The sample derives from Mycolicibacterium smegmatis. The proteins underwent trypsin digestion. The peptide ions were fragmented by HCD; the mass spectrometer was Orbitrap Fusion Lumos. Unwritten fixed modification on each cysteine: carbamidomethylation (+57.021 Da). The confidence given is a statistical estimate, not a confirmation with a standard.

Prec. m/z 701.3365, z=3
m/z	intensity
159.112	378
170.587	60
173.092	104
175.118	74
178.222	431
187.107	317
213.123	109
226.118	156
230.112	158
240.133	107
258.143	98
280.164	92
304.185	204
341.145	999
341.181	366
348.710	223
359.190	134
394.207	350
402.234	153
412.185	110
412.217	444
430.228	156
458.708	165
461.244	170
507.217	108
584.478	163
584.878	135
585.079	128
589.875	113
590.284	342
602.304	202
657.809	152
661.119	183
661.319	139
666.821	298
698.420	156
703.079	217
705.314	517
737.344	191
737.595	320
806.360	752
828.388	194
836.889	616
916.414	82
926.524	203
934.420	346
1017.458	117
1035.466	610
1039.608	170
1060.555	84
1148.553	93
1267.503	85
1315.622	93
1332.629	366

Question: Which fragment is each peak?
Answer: 175.118 y1, 461.244 y4, 590.284 y5, 705.314 y6, 806.360 y7, 934.420 y8, 1035.466 y9, 1148.553 y10, 1332.629 y12, 666.821 y12^2, 836.889 y16^2, 187.107 b2, 258.143 b3, 359.190 b4, 430.228 b5, 916.414 y8-H2O, 458.708 y8-H2O^2, 1017.458 y9-H2O, 657.809 y12-H2O^2, 240.133 b3-H2O, 341.181 b4-H2O, 412.217 b5-H2O, 159.112 a2, 402.234 a5, 173.092 internal-AT, 226.118 internal-APG, 230.112 internal-TQ, 341.145 internal-PGAD

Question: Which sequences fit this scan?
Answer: {"SVATAPGADPSITQTDENTAR": 0.99}